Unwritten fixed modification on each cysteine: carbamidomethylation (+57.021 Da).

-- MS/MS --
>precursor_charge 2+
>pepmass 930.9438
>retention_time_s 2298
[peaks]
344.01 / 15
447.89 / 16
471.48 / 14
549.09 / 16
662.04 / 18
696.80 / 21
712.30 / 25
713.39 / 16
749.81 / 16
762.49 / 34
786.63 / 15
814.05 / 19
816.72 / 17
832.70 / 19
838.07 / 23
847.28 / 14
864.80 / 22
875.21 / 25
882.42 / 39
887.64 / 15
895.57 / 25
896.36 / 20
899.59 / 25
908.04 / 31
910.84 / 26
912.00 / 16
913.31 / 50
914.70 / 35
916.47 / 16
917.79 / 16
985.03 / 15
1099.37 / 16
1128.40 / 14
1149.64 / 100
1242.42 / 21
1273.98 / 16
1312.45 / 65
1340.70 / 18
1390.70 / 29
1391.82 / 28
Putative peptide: SSDKMYYSHSGFPGGIK - 0.99
Elemental formula: C83H121N21O26S
Theoretical neutral mass: 1859.8512 Da
Precursor error: +11.7 ppm
Explained intensity: 47%
Bond coverage: 8 of 16
Order not shown by the fragments: S2-D3, K4-M5, S10-F12, P13-K17
Peak annotations: y11 (1149.64) | y12 (1312.45) | y9-NH3 (882.42) | y8 (762.49) | b12 (1390.70) | b12 13C (1391.82) | y9 (899.59) | b7 (875.21) | b6 (712.30) | b5 (549.09) | b9 (1099.37) | y16(2+) (887.64) | y14(2+) (786.63) | y5 (471.48) | a7 (847.28)

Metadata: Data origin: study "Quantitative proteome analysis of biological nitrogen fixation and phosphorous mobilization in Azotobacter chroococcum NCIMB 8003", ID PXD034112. Sample conditions: organism: Azotobacter chroococcum; strain: NCIMB 8003; material: cells. The protease used was trypsin. Fragmentation was carried out by CID, with Orbitrap Fusion as the instrument. Expect fragment mass errors of up to 0.5 m/z.